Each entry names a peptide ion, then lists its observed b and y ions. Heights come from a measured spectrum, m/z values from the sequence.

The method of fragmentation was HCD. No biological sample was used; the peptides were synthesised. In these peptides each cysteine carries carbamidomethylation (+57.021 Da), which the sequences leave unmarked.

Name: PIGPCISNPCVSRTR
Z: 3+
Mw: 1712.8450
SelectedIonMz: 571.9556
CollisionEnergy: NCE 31
mz_values: [175.119, 211.144, 268.166, 438.229, 495.251, 525.249, 538.767, 595.309, 675.324, 723.851, 725.365, 752.361, 808.903]
intensity_values: [17, 8, 6, 4, 2, 1, 11, 9, 11, 16, 1, 100, 16]
annotation: ["y1", "b2", "b3", "y7++", "y8++", "b5", "y9++", "y10++", "y11++", "y12++", "b7", "y13++", "y14++"]

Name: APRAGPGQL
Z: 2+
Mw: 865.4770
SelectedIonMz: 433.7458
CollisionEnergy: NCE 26
mz_values: [132.102, 169.097, 260.160, 275.658, 304.169, 325.198, 368.198, 396.235, 398.227, 414.235, 453.257, 471.256, 542.293, 550.310, 607.331, 698.394, 735.390, 795.447]
intensity_values: [36, 6, 7, 15, 24, 11, 100, 8, 20, 9, 45, 3, 4, 3, 76, 12, 99, 7]
annotation: ["y1", "b2", "y2", "b6++", "b7++", "b3", "b8++", "b4", "y8++", "y4", "b5", "y5", "y6", "b6", "b7", "y7", "b8", "y8"]

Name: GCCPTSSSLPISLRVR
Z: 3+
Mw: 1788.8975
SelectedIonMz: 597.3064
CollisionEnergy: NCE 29
mz_values: [175.119, 218.059, 274.187, 378.090, 420.774, 477.316, 520.832, 564.348, 607.864, 658.388, 706.915, 786.930, 840.541, 1040.657]
intensity_values: [2, 9, 1, 6, 2, 1, 2, 4, 8, 8, 100, 37, 2, 1]
annotation: ["y1", "b2", "y2", "b3", "y7++", "y8++", "y9++", "y10++", "y11++", "y12++", "y13++", "y14++", "y7", "y9"]